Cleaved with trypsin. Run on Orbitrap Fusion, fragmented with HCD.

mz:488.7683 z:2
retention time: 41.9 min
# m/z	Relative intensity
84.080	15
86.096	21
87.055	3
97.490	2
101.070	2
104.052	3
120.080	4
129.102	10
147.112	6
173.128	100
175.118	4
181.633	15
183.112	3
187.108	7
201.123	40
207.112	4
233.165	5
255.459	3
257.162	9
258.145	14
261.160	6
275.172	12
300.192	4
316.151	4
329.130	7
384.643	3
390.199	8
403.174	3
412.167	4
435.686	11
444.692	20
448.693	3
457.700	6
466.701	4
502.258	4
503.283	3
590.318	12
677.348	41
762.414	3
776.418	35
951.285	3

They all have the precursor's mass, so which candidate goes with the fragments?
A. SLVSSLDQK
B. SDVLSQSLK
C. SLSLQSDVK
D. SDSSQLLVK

Answer: A

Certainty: high
Annotation:
147.112: y1
275.172: y2
390.199: y3
503.283: y4
590.318: y5
677.348: y6
776.418: y7
201.123: b2
300.192: b3
129.102: y1-H2O
257.162: y2-H2O
258.145: y2-NH3
183.112: b2-H2O
173.128: a2
187.108: internal VS
316.151: internal SLD
84.080: immonium K-NH3
86.096: immonium L/I
101.070: immonium Q